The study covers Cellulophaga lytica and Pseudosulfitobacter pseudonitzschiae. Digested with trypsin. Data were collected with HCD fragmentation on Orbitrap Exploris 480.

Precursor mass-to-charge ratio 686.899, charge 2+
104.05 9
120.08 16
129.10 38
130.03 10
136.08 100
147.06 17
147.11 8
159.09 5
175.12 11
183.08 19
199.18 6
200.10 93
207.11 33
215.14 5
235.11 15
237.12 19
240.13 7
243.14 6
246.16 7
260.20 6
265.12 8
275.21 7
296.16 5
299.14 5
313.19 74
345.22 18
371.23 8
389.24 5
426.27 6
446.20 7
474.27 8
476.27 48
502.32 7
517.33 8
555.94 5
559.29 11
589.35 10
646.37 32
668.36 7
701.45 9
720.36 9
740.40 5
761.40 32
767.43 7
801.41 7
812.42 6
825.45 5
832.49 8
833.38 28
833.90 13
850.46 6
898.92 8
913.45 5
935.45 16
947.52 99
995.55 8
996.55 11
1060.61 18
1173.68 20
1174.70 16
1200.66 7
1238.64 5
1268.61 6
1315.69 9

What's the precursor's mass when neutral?
It is 1371.783 Da, since (m/z − 1.00728) × 2 gives that value.

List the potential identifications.
AQLLPNSFIELK (secure, 99%)

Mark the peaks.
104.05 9 unassigned
120.08 16 imm. F
129.10 38 y1-H2O
130.03 10 unassigned
136.08 100 unassigned
147.06 17 unassigned
147.11 8 y1
159.09 5 unassigned
175.12 11 unassigned
183.08 19 b2-NH3
199.18 6 unassigned
200.10 93 b2
207.11 33 unassigned
215.14 5 unassigned
235.11 15 unassigned
237.12 19 unassigned
240.13 7 unassigned
243.14 6 unassigned
246.16 7 unassigned
260.20 6 y2
265.12 8 unassigned
275.21 7 unassigned
296.16 5 b3-NH3
299.14 5 int. PNS
313.19 74 b3
345.22 18 unassigned
371.23 8 y3-H2O
389.24 5 y3
426.27 6 b4
446.20 7 int. PNSF
474.27 8 y8^2+
476.27 48 unassigned
502.32 7 y4
517.33 8 unassigned
555.94 5 unassigned
559.29 11 int. PNSFI
589.35 10 unassigned
646.37 32 unassigned
668.36 7 unassigned
701.45 9 unassigned
720.36 9 unassigned
740.40 5 unassigned
761.40 32 unassigned
767.43 7 unassigned
801.41 7 unassigned
812.42 6 unassigned
825.45 5 unassigned
832.49 8 unassigned
833.38 28 unassigned
833.90 13 unassigned
850.46 6 y7
898.92 8 unassigned
913.45 5 unassigned
935.45 16 unassigned
947.52 99 y8
995.55 8 unassigned
996.55 11 unassigned
1060.61 18 y9
1173.68 20 y10
1174.70 16 unassigned
1200.66 7 unassigned
1238.64 5 unassigned
1268.61 6 unassigned
1315.69 9 unassigned

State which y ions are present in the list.
y1, y2, y3, y4, y7, y8, y9 and y10.

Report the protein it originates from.
Uncharacterized protein (Celly_3096, F0RDH1, Cellulophaga lytica), residues 478 to 489.